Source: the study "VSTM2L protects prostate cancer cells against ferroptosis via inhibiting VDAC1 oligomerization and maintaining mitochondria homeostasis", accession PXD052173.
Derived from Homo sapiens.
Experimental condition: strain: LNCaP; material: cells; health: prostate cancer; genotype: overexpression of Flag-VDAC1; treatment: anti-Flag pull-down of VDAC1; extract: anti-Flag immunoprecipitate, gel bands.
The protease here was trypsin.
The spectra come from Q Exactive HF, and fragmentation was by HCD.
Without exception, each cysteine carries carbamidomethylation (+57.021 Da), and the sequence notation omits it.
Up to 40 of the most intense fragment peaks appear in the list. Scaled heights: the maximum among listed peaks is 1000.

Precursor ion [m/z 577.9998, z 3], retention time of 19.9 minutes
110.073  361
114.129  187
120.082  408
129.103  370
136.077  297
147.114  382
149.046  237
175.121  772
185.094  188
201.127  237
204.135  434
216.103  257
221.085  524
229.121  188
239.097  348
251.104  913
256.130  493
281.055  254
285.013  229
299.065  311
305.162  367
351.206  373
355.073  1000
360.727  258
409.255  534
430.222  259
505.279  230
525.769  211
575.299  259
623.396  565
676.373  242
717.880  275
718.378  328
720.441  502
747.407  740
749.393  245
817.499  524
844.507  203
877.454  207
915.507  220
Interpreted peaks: y1+ +K (147.114); y2+ +G (204.135); y6+ (623.396); y7+ +P (720.441); y7++ (360.727); y8+ +P (817.499); y8++ (409.255); b7+ (676.373); b8+ +A (747.407); b10+ +PA (915.507); y1-H2O+ (129.103); PPAAPA internal (505.279)
Shortlist:
1. LPEAPPAAPAPPPPKPGK - fair, 80%
Measured neutral mass: 1730.978 Da